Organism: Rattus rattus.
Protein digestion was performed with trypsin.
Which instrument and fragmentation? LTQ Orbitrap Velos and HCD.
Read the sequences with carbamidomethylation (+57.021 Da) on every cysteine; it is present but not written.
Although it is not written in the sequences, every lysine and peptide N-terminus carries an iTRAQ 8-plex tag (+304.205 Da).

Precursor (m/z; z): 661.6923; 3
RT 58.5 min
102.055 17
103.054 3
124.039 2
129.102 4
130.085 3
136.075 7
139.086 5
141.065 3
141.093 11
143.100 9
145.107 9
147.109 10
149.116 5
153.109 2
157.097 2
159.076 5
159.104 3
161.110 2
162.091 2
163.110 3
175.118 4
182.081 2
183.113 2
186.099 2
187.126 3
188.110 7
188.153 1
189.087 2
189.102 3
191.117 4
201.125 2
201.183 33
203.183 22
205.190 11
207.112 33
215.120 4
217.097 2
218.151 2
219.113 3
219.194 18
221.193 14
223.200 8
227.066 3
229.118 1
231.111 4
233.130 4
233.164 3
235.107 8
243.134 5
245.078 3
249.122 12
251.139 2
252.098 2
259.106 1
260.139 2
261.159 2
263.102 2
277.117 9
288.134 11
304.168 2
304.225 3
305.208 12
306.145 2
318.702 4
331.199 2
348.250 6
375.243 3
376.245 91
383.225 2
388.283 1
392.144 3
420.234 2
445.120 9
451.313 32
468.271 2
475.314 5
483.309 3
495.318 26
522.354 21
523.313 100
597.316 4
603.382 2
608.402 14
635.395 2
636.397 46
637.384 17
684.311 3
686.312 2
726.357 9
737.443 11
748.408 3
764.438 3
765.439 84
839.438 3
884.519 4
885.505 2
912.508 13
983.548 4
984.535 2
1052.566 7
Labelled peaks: imm. E at 102.055, internal-AS-H2O at 141.065, internal-AS at 159.076, internal-FA-CO at 191.117, internal-SF-CO at 207.112, internal-SF-H2O at 217.097, internal-FA at 219.113, internal-ED-H2O at 227.066, internal-FI-CO at 233.164, internal-SF at 235.107, internal-IE at 243.134, internal-ED at 245.078, internal-EF-CO at 249.122, internal-EF-H2O at 259.106, internal-FI at 261.159, internal-EF at 277.117, internal-FAS-H2O at 288.134, cleaved tag at 305.208, internal-FAS at 306.145, a1 at 348.250, b1 at 376.245, internal-FED at 392.144, y1 at 451.313, a2 at 495.318, y2 at 522.354, b2 at 523.313, a3 at 608.402, b3 at 636.397, y3 at 637.384, a4 at 737.443, y4-H2O at 748.408, b4 at 765.439, a5 at 884.519, b5 at 912.508, b6 at 983.548, b6 iso1 at 984.535, b7-H2O at 1052.566
Call: AFIEFASFEDAK - 99%
Formula: C79[13C]14H139N19[15N]2O26
Theoretical neutral mass: 1982.0611 Da
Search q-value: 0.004
Termini: one end was not made by the enzyme
Residues whose order the peaks leave open: S7-E9